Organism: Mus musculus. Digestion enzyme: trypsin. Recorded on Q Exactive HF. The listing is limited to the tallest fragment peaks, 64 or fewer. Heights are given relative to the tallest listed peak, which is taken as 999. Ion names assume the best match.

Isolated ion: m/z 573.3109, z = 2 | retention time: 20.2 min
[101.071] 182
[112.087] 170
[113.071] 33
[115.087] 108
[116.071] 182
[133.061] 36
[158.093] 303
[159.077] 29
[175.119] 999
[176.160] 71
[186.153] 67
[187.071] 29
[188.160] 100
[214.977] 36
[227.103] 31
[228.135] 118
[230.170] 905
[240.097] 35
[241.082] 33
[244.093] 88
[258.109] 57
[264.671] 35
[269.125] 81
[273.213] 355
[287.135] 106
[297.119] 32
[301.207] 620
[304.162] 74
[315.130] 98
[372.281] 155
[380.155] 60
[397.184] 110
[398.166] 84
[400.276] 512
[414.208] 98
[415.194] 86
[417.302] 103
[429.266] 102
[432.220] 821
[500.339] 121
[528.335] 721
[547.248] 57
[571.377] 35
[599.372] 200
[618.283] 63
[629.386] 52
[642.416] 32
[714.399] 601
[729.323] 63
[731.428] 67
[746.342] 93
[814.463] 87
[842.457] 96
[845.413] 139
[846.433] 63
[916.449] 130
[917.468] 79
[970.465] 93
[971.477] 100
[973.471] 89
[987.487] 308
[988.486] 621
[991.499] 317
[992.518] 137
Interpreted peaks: 175.119 is y1, 230.170 is tag ion, 432.220 is y3, 528.335 is b3, 301.207 is b1, 714.399 is b5, 400.276 is b2, 273.213 is a1, 158.093 is y1-NH3, 599.372 is b4, 101.071 is immonium Q, 112.087 is immonium R-NH3, 372.281 is a2, 845.413 is y7, 500.339 is a3, 228.135 is int VQ, 287.135 is y2-NH3, 315.130 is int QAD, 414.208 is y3-H2O, 842.457 is b6, 746.342 is y6, 244.093 is int DQ, 814.463 is a6, 415.194 is y3-NH3, 304.162 is y2, 618.283 is y5, 729.323 is y6-NH3, 258.109 is int QE, 547.248 is y4, 571.377 is a4, 240.097 is int QE-H2O, 187.071 is int AD, 159.077 is int AD-CO
Possible peptides: {"[+229.1629]-AVQADQER": 0.99}
Molecular formula: C44[13C]4H81N14[15N]O17 | Calculated mass: 1144.6039 Da | Precursor mass error: +2.9 ppm | Intensity explained: 71% | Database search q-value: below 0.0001 | Protein: Leucine-rich repeat-containing protein 59 (Lrrc59, Q922Q8) | Residues: 150-157 | Taxon: Mus musculus